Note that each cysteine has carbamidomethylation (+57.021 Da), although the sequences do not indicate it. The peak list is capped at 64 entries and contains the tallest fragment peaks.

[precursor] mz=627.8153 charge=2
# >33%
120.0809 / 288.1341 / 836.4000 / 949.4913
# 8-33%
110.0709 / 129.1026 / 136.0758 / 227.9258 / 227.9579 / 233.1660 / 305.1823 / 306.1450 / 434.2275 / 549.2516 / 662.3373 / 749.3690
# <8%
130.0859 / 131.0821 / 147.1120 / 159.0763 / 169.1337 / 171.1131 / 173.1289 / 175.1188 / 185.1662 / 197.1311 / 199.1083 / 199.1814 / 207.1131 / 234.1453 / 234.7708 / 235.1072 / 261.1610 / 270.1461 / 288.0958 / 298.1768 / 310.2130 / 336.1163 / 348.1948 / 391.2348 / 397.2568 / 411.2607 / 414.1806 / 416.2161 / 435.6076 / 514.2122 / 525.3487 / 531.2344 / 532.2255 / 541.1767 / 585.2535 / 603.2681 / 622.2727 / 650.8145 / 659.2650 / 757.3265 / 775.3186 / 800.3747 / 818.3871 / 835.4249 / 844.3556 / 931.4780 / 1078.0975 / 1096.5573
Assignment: ASFLSSIDQ(deam)ASK
ID confidence: 99%
Next best: none close
Mods: deamidation on Q9; Elemental formula: C54H87N13O21; Theoretical neutral mass: 1253.6139 Da; Precursor error: +1.7 ppm; Backbone bonds with an ion: 10 of 11; Protein match: Apolipoprotein A-I (Apoa1, G5BQH5); Residues: 248-259; Organism: Heterocephalus glaber; Residues whose order the peaks leave open: A1-S2
Explained peaks: Imm-F (120.0809) | y1-H2O (129.1026) | y1-NH3 (130.0859) | a2 (131.0821) | y1 (147.1120) | b2 (159.0763) | int SF-CO (207.1131) | int FL-CO (233.1660) | y2 (234.1453) | int SF (235.1072) | int FL (261.1610) | b3-H2O (288.1341) | y3 (305.1823) | b3 (306.1450) | int SFL (348.1948) | y4-H2O (416.2161) | y4 (434.2275) | y5-NH3 (532.2255) | y5 (549.2516) | y6 (662.3373) | y7 (749.3690) | y8-H2O (818.3871) | y8 (836.4000) | y9-H2O (931.4780) | y9 (949.4913) | y10 (1096.5573)

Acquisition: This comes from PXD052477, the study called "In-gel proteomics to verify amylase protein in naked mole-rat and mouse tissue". Species in the dataset: Mus musculus and Heterocephalus glaber. Protease: trypsin. The measurements used Orbitrap Exploris 480 as the mass spectrometer and HCD for fragmentation.